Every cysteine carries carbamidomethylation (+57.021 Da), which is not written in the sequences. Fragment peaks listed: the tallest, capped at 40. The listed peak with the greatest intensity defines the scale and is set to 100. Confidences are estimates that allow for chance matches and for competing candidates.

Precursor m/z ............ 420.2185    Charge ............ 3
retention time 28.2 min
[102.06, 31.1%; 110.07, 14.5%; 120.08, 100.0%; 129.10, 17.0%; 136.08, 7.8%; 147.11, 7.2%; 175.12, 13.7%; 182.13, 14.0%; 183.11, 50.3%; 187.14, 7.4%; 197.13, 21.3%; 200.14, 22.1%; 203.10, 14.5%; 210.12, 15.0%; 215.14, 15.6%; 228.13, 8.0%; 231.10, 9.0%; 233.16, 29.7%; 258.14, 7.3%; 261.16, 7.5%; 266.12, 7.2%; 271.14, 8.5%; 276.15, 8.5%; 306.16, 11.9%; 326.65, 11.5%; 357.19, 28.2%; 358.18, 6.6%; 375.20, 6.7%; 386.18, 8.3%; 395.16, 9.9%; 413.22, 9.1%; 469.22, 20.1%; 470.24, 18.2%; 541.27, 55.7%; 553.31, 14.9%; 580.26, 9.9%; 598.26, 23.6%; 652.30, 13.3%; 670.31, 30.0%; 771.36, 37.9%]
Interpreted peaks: 175.12: y1+; 228.13: b2+; 375.20: b3+; 771.36: b6+; 386.18: b6++; 210.12: b2-H2O+; 357.19: b3-H2O+; 200.14: a2+; 102.06: imm. E; 110.07: imm. H; 120.08: imm. F
Best hit: NIFMQHLAER
Reliability: 0.90
Not ruled out: none in contention
PTMs: none | Molecular formula: C55H87N17O15S | Intensity explained: 38% | Backbone bonds with an ion: 4 of 9 | From protein: 3-(3-hydroxy-phenyl)propionate/3-hydroxycinnamic acid hydroxylase (mhpA, A0A1B4LJR6) | Protein positions: 105-114 | Order taken from the database: N1-I2, M4-H6, L7-E9

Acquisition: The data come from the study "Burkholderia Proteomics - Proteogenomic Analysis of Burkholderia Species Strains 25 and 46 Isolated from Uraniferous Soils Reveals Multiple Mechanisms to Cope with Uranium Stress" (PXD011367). Sampled organism(s): Burkholderia sp. H5.7(2011). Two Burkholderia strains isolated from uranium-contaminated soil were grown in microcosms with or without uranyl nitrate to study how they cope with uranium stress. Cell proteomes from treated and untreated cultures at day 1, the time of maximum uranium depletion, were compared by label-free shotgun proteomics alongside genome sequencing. Sample details: strain: SRS-46; genome: SAMN08567954; material: cells; treatment: untreated (no uranium); dose: 0 µM uranium; time: 1 day; medium: 4 M medium with 0.04% yeast extract. Proteins were proteolysed with trypsin. Spectra were acquired on Q Exactive.